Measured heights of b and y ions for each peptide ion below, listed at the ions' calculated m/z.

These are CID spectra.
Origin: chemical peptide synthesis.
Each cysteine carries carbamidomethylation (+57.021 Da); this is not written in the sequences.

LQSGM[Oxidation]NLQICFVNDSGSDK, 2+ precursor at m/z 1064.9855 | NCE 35
{329.182, 1} b3
{349.172, 1} y3
{386.203, 1} b4
{406.193, 6} y4
{493.225, 23} y5
{533.239, 3} b5
{608.252, 12} y6
{621.277, 1} y11²⁺
{647.282, 7} b6
{685.306, 1} y12²⁺
{722.295, 57} y7
{760.366, 14} b7
{821.364, 23} y8
{872.387, 8} y15²⁺
{888.424, 12} b8
{900.898, 8} y16²⁺
{944.414, 49} y17²⁺
{968.432, 38} y9
{1001.508, 37} b9
{1008.443, 6} y18²⁺
{1128.463, 100} y10
{1161.539, 8} b10
{1241.547, 65} y11
{1308.608, 9} b11
{1369.605, 42} y12
{1407.676, 18} b12
{1482.689, 14} y13
{1521.719, 5} b13
{1596.732, 9} y14
{1636.746, 9} b14
{1723.778, 3} b15
{1743.768, 2} y15
{1780.799, 1} b16
{1800.789, 4} y16
{1867.831, 1} b17
{1887.821, 4} y17
{1982.858, 2} b18

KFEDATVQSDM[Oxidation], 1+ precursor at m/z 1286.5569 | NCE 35
{368.112, 1} y3
{405.213, 2} b3
{496.171, 5} y4
{520.240, 9} b4
{591.277, 7} b5
{595.239, 2} y5
{692.325, 10} b6
{696.287, 3} y6
{767.324, 11} y7
{791.393, 57} b7
{882.351, 3} y8
{919.452, 38} b8
{1006.484, 19} b9
{1011.394, 2} y9
{1121.511, 100} b10
{1158.462, 6} y10

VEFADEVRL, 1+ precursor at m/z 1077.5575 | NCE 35
{376.187, 2} b3
{387.271, 25} y3
{447.224, 1} b4
{516.314, 54} y4
{562.251, 4} b5
{631.341, 4} y5
{691.293, 7} b6
{702.378, 3} y6
{790.362, 5} b7
{849.446, 100} y7
{946.463, 29} b8
{978.489, 2} y8

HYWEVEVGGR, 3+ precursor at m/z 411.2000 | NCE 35
{145.085, 1} y3²⁺
{175.119, 11} y1
{194.619, 15} y4²⁺
{232.140, 9} y2
{244.108, 1} b3²⁺
{259.140, 16} y5²⁺
{289.162, 91} y3
{301.130, 2} b2
{308.629, 16} b4²⁺
{308.674, 16} y6²⁺
{358.164, 61} b5²⁺
{373.196, 2} y7²⁺
{388.230, 63} y4
{422.685, 48} b6²⁺
{472.219, 100} b7²⁺
{487.209, 4} b3
{500.730, 11} b8²⁺
{517.273, 57} y5
{529.241, 1} b9²⁺
{616.251, 59} b4
{616.341, 59} y6
{715.320, 28} b5
{745.384, 1} y7
{844.362, 31} b6

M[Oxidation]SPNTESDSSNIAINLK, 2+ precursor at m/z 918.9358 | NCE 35
{260.197, 1} y2
{332.127, 1} b3
{374.240, 16} y3
{446.170, 3} b4
{480.280, 1} y9²⁺
{487.324, 10} y4
{537.793, 1} y10²⁺
{547.218, 1} b5
{558.361, 24} y5
{581.309, 1} y11²⁺
{671.445, 5} y6
{676.261, 5} b6
{696.354, 1} y13²⁺
{753.376, 1} y14²⁺
{763.293, 2} b7
{785.488, 6} y7
{801.902, 100} y15²⁺
{872.520, 7} y8
{878.320, 14} b8
{959.552, 13} y9
{965.352, 2} b9
{1052.384, 2} b10
{1074.579, 10} y10
{1161.611, 32} y11
{1166.427, 2} b11
{1279.511, 13} b12
{1290.654, 10} y12
{1350.548, 4} b13
{1391.701, 6} y13
{1463.632, 13} b14
{1505.744, 1} y14
{1577.675, 2} b15
{1602.797, 6} y15
{1689.829, 1} y16
{1690.759, 2} b16